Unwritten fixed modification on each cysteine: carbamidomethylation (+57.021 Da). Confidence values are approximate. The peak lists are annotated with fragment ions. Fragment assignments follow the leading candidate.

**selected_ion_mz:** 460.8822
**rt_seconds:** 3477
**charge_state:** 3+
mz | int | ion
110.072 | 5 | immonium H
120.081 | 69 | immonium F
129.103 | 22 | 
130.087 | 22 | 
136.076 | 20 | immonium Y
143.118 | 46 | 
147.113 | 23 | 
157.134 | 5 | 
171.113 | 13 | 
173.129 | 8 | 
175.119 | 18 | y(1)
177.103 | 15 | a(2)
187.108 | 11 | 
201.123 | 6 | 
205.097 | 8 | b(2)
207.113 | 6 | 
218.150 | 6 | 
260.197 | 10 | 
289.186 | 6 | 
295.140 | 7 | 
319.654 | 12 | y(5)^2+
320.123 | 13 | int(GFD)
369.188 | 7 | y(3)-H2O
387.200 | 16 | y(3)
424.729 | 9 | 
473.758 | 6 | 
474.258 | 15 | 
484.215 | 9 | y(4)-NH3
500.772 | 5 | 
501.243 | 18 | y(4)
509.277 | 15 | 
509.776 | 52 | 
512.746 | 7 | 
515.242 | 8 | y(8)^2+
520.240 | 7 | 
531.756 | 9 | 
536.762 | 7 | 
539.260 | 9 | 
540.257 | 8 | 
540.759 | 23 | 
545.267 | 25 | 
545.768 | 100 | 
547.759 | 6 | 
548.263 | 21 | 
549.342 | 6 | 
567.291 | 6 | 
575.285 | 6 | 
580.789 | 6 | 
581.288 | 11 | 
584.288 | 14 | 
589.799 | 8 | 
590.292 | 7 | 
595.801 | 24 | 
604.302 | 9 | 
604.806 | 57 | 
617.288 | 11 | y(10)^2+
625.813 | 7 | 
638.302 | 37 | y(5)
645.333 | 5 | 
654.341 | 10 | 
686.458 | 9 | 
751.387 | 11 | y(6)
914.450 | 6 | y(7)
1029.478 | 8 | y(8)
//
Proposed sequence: FGFDYIHNPDR
Probability: 0.99
Modifications: none
Matched intensity: 29%
Bonds covered: 9 of 10
Measured neutral mass: 1379.625 Da
Order not fixed by the main ion series: P9-D10

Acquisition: The sample comes from Moorella thermoacetica ATCC 39073. Experimental condition: strain: ATCC 39073. The protease here was trypsin. Spectra from Orbitrap Fusion Lumos, fragmentation method HCD.